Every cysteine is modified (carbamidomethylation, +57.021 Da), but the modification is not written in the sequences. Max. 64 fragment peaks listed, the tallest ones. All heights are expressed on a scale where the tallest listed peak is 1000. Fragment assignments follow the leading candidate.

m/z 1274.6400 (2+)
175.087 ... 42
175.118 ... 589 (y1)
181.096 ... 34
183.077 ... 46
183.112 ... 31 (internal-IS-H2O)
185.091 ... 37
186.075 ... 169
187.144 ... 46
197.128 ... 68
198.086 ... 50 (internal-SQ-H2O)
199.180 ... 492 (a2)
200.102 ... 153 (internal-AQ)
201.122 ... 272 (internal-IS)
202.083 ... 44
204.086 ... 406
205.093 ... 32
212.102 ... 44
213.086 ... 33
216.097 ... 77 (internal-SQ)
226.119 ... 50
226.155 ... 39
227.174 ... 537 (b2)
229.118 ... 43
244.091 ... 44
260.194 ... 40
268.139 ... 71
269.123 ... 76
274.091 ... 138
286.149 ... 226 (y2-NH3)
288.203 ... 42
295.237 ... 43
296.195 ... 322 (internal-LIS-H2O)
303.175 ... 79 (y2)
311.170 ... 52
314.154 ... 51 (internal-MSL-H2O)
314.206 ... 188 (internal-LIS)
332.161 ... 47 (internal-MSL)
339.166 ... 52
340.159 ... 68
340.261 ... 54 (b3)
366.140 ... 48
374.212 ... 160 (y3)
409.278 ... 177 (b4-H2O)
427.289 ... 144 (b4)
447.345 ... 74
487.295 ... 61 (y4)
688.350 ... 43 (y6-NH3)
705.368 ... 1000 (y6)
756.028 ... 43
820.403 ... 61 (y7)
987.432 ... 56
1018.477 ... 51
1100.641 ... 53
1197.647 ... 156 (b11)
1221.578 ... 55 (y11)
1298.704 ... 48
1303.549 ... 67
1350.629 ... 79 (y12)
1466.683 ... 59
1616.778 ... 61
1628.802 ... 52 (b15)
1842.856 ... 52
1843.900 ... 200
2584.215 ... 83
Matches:
#1 LLISLSQGNRDESTNVDMSLAQR isolated at M+1 (good, 90%)
Monoisotopic mass: 2546.2759 Da
Backbone bonds with an ion: 12 of 22
Source protein: Annexin A11 (ANXA11, P50995)
Organism: Homo sapiens

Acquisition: The sample is from Homo sapiens. Protein cleavage by trypsin. Fragmentation method: HCD.